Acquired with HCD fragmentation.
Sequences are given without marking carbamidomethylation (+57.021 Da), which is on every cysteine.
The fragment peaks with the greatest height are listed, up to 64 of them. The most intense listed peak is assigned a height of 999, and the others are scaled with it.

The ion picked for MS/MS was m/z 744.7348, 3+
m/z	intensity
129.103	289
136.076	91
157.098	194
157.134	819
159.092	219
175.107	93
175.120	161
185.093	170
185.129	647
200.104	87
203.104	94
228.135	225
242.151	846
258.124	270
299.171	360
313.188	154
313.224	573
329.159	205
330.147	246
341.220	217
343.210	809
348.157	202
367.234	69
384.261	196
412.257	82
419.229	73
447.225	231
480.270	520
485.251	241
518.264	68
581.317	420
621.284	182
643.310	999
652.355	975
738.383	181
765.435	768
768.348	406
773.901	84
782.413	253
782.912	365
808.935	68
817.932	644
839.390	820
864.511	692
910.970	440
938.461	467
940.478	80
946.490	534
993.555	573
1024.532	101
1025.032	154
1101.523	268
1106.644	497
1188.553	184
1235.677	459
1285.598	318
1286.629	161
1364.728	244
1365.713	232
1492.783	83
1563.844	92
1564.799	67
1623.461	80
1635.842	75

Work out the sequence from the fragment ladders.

The 3+ precursor ion, m/z 744.7348, has neutral mass 2231.183 Da.

From the C-terminus, the y series, with water plus one proton (19.018) as its origin:
y1 175.120: +156.102 = R
y3 343.210: +168.090 = a gap, perhaps A + P
y4 480.270: +137.060 = H
y5 581.317: +101.047 = T
y6 652.355: +71.038 = A
y7 765.435: +113.080 = L/I
y8 864.511: +99.076 = V
y9 993.555: +129.044 = E
y10 1106.644: +113.089 = L/I
y11 1235.677: +129.033 = E
y12 1364.728: +129.051 = E
y13 1492.783: +128.055 = Q
Final y -> MH+: 739.41 = a stretch that the mass alone does not identify

Start at 1.007 (a proton) and follow the b series from the N-terminus:
b2 185.129: +184.122 = a gap, perhaps A + L/I
b3 242.151: +57.022 = G
b4 341.220: +99.069 = V
b5 412.257: +71.037 = A

Across the two ladders, b 412.257 to the complement of y 1492.783: 328.16 = a stretch that the mass alone does not identify

The steps fix [gap 184.122]GVA[gap 328.16]QEELEVLATH[gap 168.090]R, where a mass stands for residues that they leave open. Any L could be I.

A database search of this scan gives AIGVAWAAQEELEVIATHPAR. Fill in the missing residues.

184.122 Da is AI, whose residues add up to 184.121.
328.16 Da is WAA, whose residues add up to 328.154.
168.090 Da is PA, whose residues add up to 168.090.
Peptide mass: 2231.170 Da (calculated).

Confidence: firm
Marked peaks:
129.103 → GV-CO internal
157.098 → GV internal
157.134 → a2
159.092 → imm. W
175.120 → y1
185.129 → b2
200.104 → AQ internal
228.135 → GVA internal
242.151 → b3
258.124 → AW internal
313.224 → a4
341.220 → b4
343.210 → y3
384.261 → a5
412.257 → b5
480.270 → y4
581.317 → y5
652.355 → y6
738.383 → y13-NH3^2
765.435 → y7
773.901 → y14-NH3^2
782.413 → y14^2
782.912 → y14^2 isotope
817.932 → y15^2
864.511 → y8
910.970 → y16^2
946.490 → y17^2
993.555 → y9
1024.532 → y19^2
1025.032 → y19^2 isotope
1106.644 → y10
1235.677 → y11
1364.728 → y12
1492.783 → y13